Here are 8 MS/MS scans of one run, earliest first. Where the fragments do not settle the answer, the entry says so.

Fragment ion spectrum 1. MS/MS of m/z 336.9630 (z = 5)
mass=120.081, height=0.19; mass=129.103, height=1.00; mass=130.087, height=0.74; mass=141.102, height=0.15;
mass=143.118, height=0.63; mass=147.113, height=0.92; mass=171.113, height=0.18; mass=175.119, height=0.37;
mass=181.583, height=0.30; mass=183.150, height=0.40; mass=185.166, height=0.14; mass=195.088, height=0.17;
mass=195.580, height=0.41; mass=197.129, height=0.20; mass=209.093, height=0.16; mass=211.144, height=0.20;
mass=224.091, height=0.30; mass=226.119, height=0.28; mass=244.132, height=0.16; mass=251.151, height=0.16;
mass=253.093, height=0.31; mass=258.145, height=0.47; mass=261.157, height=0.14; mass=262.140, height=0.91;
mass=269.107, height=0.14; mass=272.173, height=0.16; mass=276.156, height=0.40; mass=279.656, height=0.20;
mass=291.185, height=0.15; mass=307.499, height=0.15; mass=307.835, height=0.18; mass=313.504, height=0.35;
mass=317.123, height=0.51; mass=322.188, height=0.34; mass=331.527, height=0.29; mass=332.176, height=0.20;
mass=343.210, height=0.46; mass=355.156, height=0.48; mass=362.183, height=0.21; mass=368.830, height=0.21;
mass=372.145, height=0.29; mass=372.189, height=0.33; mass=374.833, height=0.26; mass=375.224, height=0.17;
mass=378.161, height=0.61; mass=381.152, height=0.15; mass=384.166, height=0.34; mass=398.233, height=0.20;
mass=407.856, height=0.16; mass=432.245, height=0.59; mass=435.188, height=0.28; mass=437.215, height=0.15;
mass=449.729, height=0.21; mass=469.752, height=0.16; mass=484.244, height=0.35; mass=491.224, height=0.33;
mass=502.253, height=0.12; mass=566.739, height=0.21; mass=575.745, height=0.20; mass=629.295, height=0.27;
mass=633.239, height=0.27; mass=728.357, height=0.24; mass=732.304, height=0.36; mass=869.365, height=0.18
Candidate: HDHGADVHHGSVGLDK
Probability: 99%
Formula: C70H105N25O24; Precursor error: +1.3 ppm; Matched intensity: 45%; Cleavages seen: 12 of 15; Taxon: Mus musculus; Stretches of unproven order: H1-D2, A5-D6, H9-G10
Fragment annotation: {"y1-H2O": 129.103, "y1-NH3": 130.087, "y1": 147.113, "b3^2+": 195.580, "b4^2+": 224.091, "y2-H2O": 244.132, "b2": 253.093, "y2": 262.140, "b6^2+": 317.123, "b10^3+": 355.156, "b3-H2O": 372.145, "y3": 375.224, "internal-DHGA": 381.152, "b11^3+": 384.166, "y4": 432.245, "b8^2+": 435.188, "b11-H2O^2+": 566.739, "b11^2+": 575.745, "b6": 633.239, "b7": 732.304, "b8": 869.365}

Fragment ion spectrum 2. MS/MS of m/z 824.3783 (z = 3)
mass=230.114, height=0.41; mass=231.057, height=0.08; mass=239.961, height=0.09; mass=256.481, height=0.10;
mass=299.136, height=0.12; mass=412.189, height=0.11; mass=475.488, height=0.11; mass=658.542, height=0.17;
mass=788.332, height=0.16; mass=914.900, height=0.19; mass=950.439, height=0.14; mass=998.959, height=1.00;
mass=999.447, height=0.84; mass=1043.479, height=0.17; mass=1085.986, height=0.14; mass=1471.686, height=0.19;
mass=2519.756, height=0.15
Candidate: SAAASSPAGGGGEAQELLEHC[+57.0215]GVC[+57.0215]R
Probability: 90%
Formula: C98H159N33O38S2; Precursor error: +6.7 ppm; Matched intensity: 53%; Cleavages seen: 7 of 24; Taxon: Mus musculus; Stretches of unproven order: S1-A3, G9-E13, A14-E19, H20-R25
Fragment annotation: {"b3": 230.114, "y6": 788.332, "y17^2+": 914.900, "y18^2+": 950.439, "y19^2+": 998.959, "y21^2+": 1085.986, "y12": 1471.686}

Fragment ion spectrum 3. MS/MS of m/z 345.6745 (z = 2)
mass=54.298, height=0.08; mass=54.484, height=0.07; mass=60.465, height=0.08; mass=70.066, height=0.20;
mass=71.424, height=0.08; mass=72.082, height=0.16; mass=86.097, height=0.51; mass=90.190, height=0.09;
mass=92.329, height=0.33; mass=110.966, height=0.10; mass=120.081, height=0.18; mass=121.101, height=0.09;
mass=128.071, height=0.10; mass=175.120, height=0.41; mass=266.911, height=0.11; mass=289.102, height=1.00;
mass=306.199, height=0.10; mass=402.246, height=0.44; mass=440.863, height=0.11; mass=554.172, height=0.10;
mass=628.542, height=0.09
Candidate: unidentified

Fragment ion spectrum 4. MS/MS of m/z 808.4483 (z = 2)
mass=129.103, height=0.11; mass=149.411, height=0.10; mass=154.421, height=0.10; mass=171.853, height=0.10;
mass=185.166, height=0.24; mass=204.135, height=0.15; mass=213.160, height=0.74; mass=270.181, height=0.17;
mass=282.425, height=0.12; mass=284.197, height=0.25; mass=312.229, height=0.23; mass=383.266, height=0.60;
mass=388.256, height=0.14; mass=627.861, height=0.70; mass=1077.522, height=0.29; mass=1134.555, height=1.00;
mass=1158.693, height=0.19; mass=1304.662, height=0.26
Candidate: VLVAVGN[+0.9840]GNGAAGFAIGK
Probability: 50%
Also possible: VLVAVGNGN[+0.9840]GAAGFAIGK [35%]; none of these [15%]
Taxon: Mus musculus
Fragment annotation for the first candidate: {"y1-H2O": 129.103, "a2": 185.166, "y2": 204.135, "b2": 213.160, "internal-VAV": 270.181, "internal-LVA": 284.197, "b3": 312.229, "b4": 383.266, "y4": 388.256, "y13": 1134.555, "y15": 1304.662}

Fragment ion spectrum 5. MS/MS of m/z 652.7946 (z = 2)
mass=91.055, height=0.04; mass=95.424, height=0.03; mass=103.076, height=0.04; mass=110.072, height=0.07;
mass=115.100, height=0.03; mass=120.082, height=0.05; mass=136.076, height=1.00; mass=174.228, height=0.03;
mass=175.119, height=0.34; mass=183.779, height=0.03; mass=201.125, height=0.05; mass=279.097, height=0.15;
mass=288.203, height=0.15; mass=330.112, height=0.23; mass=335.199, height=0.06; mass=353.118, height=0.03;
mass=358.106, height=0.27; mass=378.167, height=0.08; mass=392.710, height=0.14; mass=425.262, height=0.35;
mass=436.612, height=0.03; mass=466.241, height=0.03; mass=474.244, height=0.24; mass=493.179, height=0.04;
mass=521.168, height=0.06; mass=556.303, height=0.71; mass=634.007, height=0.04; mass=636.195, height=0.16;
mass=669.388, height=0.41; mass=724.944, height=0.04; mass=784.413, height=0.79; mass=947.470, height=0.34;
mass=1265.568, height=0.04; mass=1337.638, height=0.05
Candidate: C[+39.9949]DVYDIMHLR
Probability: 70%
Also possible: none of these [30%]
Fragment annotation: {"imm H": 110.072, "imm Y": 136.076, "y1": 175.119, "internal-YD": 279.097, "y2": 288.203, "a3": 330.112, "y5^2+": 335.199, "b3": 358.106, "internal-DVY": 378.167, "y6^2+": 392.710, "y3": 425.262, "y7^2+": 474.244, "a4": 493.179, "b4": 521.168, "y4": 556.303, "b5": 636.195, "y5": 669.388, "y6": 784.413, "y7": 947.470}

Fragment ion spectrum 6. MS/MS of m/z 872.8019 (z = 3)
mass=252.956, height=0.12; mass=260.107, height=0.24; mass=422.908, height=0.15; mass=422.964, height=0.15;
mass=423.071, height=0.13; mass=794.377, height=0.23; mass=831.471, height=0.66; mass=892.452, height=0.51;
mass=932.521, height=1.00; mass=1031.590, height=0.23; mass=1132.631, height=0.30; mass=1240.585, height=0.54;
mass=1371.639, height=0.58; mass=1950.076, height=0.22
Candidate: IDPEWSINSGGTLLTVTGTNLATVR at M+1
Probability: 60%
Also possible: none of these [40%]
Fragment annotation: {"y8": 831.471, "y9": 932.521, "y10": 1031.590, "y11": 1132.631}

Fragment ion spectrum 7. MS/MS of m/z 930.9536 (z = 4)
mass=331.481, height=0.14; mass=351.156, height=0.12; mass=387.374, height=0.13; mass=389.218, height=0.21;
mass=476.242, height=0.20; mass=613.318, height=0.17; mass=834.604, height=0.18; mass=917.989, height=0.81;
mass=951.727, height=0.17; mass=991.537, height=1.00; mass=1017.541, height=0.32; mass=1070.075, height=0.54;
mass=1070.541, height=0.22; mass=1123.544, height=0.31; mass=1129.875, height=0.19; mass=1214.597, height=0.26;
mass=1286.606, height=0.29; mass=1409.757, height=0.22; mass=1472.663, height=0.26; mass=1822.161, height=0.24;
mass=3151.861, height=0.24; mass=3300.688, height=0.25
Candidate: SNPEPTDYDWSTTSGVFPASAVAQGSQLLVHSVDR at M+2
Probability: 60%
Also possible: none of these [40%]
Fragment annotation: {"y3": 389.218, "y4": 476.242, "y5": 613.318, "y18^2+": 917.989, "y19^2+": 991.537, "y13": 1409.757}

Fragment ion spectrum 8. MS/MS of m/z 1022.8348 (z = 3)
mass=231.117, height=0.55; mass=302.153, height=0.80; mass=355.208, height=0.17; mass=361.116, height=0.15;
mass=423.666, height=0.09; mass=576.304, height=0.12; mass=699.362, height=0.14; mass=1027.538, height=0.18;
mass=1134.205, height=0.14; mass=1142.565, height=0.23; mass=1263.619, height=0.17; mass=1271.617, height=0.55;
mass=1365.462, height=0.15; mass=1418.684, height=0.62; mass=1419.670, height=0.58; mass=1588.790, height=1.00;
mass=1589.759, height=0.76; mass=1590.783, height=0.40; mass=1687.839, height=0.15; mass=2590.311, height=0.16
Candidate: VMALQEAC[+57.0215]EAYLVGLFEDTNLC[+57.0215]AIHAK
Probability: 90%
Formula: C134H212N34O42S3; Precursor error: +5.4 ppm; Matched intensity: 64%; Cleavages seen: 10 of 26; Stretches of unproven order: V1-M2, L4-L12, G14-L15, T19-L21, C22-I24, H25-K27
Fragment annotation: {"b2": 231.117, "b3": 302.153, "y3": 355.208, "internal-EAC[+57.0215]": 361.116, "y6": 699.362, "y9": 1027.538, "y10": 1142.565, "y11": 1271.617, "y12": 1418.684, "y14": 1588.790, "y15": 1687.839}

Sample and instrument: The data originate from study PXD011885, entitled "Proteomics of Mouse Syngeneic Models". The sample under study is from Mus musculus. Recorded for this sample: strain: F9; tumor type: teratocarcinoma; extract: membrane-enriched fraction. The protein sample was treated with trypsin for digestion. Acquisition details: instrument Q Exactive, fragmentation HCD.